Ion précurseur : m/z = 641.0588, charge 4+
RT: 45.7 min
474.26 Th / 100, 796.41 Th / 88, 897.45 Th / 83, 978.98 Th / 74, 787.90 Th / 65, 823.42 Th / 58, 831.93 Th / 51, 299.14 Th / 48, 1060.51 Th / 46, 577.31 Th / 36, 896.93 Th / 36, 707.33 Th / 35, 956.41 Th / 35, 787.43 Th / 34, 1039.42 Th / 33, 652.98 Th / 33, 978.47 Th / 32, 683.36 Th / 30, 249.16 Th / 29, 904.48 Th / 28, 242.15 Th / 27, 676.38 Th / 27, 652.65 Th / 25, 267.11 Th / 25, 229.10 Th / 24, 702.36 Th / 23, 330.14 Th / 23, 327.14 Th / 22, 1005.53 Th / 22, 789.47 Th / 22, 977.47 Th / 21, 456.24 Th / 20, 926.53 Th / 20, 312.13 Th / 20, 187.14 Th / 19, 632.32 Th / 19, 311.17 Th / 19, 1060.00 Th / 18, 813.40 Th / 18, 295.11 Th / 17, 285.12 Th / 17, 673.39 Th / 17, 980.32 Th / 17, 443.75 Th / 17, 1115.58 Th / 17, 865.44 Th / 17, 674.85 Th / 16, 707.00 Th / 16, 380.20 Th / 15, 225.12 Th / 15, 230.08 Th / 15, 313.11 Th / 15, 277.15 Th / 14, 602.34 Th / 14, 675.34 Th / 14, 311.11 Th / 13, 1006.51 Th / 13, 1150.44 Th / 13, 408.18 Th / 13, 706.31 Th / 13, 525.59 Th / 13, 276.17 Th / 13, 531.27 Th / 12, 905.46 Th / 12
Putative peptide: unknown

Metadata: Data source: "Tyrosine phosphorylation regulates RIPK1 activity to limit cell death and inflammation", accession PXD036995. The analysed material came from Homo sapiens. Sample conditions: strain: HEK293T; material: cells; genotype: overexpression of Flag-tagged human RIPK1; treatment: anti-Flag pull-down of Flag-RIPK1; extract: anti-Flag immunoprecipitate, in-gel tryptic digest. Digestion was done with trypsin. MS/MS on Orbitrap Fusion, fragmentation by HCD.